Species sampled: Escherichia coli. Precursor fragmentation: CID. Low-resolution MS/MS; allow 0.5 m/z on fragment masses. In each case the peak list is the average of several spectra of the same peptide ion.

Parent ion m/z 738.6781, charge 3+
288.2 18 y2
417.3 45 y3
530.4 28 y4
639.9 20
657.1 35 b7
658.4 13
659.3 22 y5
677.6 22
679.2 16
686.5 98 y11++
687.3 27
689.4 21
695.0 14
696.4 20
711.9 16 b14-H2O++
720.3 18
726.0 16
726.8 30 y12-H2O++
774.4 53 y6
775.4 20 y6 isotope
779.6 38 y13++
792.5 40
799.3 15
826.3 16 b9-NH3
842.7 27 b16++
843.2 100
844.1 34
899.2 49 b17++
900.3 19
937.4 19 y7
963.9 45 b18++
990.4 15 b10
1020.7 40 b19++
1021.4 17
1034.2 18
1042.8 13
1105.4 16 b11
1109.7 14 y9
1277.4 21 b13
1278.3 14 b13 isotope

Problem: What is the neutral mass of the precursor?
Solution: The expression (m/z − 1.00728) × 3 evaluates to 2213.012 Da.

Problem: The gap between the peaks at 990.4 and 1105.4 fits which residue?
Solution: The separation is 115.0, consistent with aspartate (D) at residue mass 115.0.

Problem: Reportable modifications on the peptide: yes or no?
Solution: No modifications to list.

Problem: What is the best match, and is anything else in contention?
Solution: LSGEAAQSVFDGDYDEIEIR (near certain)

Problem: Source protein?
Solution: Acidic protein MsyB (msyB, P25738), residues 67 to 86.

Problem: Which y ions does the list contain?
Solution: y2, y3, y4, y5, y6, y7, y9, y11 and y13.